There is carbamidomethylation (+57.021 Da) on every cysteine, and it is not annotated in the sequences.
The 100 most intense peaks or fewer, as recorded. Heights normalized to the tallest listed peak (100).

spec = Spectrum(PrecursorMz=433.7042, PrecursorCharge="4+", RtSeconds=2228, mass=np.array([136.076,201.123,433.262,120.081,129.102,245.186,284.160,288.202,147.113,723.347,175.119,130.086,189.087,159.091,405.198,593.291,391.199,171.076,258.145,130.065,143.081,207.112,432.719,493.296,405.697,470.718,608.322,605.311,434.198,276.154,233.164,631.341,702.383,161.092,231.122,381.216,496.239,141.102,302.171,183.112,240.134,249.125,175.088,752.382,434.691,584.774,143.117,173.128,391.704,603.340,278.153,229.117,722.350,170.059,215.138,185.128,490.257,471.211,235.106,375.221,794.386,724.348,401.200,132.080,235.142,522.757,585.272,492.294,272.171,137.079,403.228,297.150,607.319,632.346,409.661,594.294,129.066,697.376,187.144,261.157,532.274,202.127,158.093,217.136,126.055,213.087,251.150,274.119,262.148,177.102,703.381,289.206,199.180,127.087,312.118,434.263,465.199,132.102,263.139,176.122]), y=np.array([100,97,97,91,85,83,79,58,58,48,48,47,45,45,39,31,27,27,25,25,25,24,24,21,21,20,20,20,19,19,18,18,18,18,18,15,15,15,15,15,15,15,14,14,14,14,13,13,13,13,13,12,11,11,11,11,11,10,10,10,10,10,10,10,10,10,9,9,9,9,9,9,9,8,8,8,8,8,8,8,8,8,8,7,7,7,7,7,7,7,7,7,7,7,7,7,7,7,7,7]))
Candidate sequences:
  DLQEAMADKHPN(+0.98)SFK (prob. 0.95)
Mass error: -3.3 ppm
Explained intensity: 23%
Cleavages seen: 6 of 14
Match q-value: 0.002
From protein: Gametocyte specific factor 2 (Gtsf2, Q80Y74)
Residues: 132-146
Neutral mass: 1730.788 Da
Order not shown by the fragments: D1-L2, Q3-M6, A7-H10, S13-F14
Fragment ions: 120.081 immonium F; 129.102 y1-H2O; 130.086 y1-NH3; 147.113 y1; 201.123 a2; 202.127 a2+i; 229.117 b2; 274.119 internal-AMA; 297.150 y5²⁺; 381.216 y3; 496.239 y4; 522.757 y9²⁺; 593.291 y5; 594.294 y5+i

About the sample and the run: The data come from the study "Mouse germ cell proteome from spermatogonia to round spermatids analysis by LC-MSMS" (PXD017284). Sample organism: Mus musculus. Recorded for this sample: material: male germ cells; time: round spermatids; fraction: fraction 1. Proteolytic enzyme: trypsin. Instrument used: Q Exactive HF. Fragmentation used: HCD.